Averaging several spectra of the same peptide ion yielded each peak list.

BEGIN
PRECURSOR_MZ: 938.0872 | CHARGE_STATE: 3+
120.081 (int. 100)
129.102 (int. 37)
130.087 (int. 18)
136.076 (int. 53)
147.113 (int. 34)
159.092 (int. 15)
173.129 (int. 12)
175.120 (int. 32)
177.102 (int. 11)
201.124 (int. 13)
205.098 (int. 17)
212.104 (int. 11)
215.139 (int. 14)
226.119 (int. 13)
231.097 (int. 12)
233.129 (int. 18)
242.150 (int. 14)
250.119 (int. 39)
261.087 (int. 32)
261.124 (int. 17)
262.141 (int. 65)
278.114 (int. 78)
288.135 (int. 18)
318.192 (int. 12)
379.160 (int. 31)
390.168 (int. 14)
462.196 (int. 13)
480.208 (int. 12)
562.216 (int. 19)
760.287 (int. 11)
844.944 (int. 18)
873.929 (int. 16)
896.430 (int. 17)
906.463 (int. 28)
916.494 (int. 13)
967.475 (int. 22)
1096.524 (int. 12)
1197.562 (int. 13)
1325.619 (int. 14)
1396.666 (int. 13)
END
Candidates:
  NYTPYEGDESFLAGATEATTTLW(+31.99)DK [highly likely, 90%]
Modified residues: dioxidation on W23
Calculated monoisotopic mass: 2811.2399 Da
Backbone bonds with an ion: 11 of 24
Protein: Formate acetyltransferase 1 (pflB, P09373)
Location: 33-57
Residues the ladder does not order: N1-Y2, P4-L12, G14-A15, T19-L22
Fragment ions: 147.113 -> y(1) +K, 262.141 -> y(2) +D, 480.208 -> y(3) +W(+31.99), 896.430 -> y(7), 967.475 -> y(8) +A, 1096.524 -> y(9) +E, 1197.562 -> y(10) +T, 1325.619 -> y(12) +GA, 1396.666 -> y(13) +A, 278.114 -> b(2) +NY, 379.160 -> b(3) +T, 129.102 -> y(1)-H2O, 130.087 -> y(1)-NH3, 462.196 -> y(3)-H2O, 261.087 -> b(2)-NH3, 250.119 -> a(2), 215.139 -> internal-TL, 231.097 -> internal-TE, 233.129 -> internal-PY-CO, 242.150 -> internal-LAG, 261.124 -> internal-PY, 390.168 -> internal-PYE, 562.216 -> internal-PYEGD, 120.081 -> immonium F, 136.076 -> immonium Y, 159.092 -> immonium W

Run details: The sample was prepared from Escherichia coli. Acquired with HCD fragmentation.